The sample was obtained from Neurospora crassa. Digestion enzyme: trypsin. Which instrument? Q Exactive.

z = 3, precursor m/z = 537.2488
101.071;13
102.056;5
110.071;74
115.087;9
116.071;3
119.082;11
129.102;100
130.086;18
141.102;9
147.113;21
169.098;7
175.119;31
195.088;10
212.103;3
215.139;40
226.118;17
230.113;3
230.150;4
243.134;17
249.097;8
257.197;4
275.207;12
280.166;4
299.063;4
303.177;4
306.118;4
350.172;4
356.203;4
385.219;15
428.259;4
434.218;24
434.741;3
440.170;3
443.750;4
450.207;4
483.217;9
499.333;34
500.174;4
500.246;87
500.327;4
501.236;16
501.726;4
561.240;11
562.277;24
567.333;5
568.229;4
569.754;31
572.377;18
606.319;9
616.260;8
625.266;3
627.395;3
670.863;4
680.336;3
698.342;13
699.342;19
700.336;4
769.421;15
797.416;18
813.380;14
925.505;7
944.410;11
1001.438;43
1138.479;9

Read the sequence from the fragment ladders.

The precursor appears at m/z 537.2488 with charge 3+; its neutral mass is 1608.725 Da.

The y ions, taken from the C-terminus, build up from water plus a proton (19.018):
y1 175.119: +156.101 = R
y2 303.177: +128.058 = Q
y3 434.218: +131.041 = M
y4 562.277: +128.059 = Q
y5 699.342: +137.065 = H
y6 813.380: +114.038 = N
y7 944.410: +131.030 = M
y8 1001.438: +57.028 = G
From: last y ion; to: whole peptide (MH+); difference: 608.29 = a stretch of undetermined residues

Result: [608.29 Da]GMNHQMQR, incomplete where a mass is shown.

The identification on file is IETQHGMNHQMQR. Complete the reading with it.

- IETQH: calculated 608.292, observed 608.29
The whole peptide comes to 1608.725 Da, against 1608.725 measured.

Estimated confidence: 99%
Ion assignments: 101.071: imm Q, 102.056: imm E, 110.071: imm H, 175.119: y1, 215.139: a2, 243.134: b2, 303.177: y2, 350.172: y5²⁺, 434.218: y3, 440.170: int HGMN, 561.240: y9-NH3²⁺, 562.277: y4, 569.754: y9²⁺, 625.266: y10-NH3²⁺, 699.342: y5, 813.380: y6, 944.410: y7, 1001.438: y8